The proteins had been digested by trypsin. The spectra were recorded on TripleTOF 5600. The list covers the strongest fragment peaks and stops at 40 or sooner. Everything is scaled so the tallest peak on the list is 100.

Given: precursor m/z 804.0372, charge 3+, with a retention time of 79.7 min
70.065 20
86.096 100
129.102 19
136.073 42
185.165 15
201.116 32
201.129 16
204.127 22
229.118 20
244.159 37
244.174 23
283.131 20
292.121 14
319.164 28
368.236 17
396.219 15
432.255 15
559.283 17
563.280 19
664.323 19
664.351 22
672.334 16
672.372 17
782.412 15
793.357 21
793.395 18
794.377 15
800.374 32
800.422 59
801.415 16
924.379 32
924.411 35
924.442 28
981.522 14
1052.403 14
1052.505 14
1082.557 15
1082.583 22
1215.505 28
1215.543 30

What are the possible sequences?
DISKDIQPGAGLYQMETMLDGK 99%

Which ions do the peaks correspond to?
[(70.065, "P immonium"), (86.096, "L/I immonium"), (129.102, "y1-H2O"), (136.073, "Y immonium"), (201.129, "a2"), (204.127, "y2"), (229.118, "b2"), (319.164, "y3"), (396.219, "internal IQPG"), (432.255, "y4"), (559.283, "b5"), (563.280, "y5"), (664.323, "y6"), (672.372, "b6"), (782.412, "b7-H2O"), (793.357, "y7"), (800.374, "b15-H2O²⁺"), (800.422, "b7"), (801.415, "b7 iso1"), (924.411, "y8"), (924.442, "b17²⁺"), (1052.505, "y9"), (1082.557, "b11"), (1215.543, "y10")]

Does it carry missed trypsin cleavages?
The peptide has 1, after K4.

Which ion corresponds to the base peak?
The ion at m/z 86.096 is L/I immonium, corresponding to the immonium ion of leucine or isoleucine.

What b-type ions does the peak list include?
b2, b5, b6, b7, b11 and b17.